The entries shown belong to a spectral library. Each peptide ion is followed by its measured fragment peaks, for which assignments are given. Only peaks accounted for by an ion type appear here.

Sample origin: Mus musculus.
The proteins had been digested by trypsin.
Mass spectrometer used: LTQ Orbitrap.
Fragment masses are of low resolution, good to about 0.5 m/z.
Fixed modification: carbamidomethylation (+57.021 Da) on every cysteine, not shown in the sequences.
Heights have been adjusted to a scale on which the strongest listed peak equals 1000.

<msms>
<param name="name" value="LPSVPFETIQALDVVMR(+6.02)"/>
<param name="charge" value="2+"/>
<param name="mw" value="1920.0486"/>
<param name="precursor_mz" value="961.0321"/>
<productMz>369.29 397.36 411.23 510.36 625.52 738.34 739.53 762.95 809.46 810.43 871.50 904.72 937.53 938.54 1050.71 1151.69 1152.58 1411.76 1524.79 1525.86 1623.96</productMz>
<rel_int>91 80 34 138 104 106 41 102 96 60 34 113 181 97 46 292 96 41 1000 912 33</rel_int>
<annotation>"a4" "b4" "y3" "y4" "y5" "y6" "y6 isotope" "y13++" "y7" "y7 isotope" "b8" "y16++" "y8" "y8 isotope" "y9" "y10" "y10 isotope" "b13" "y13" "y13 isotope" "y14"</annotation>
</msms>
Match confidence: 0.99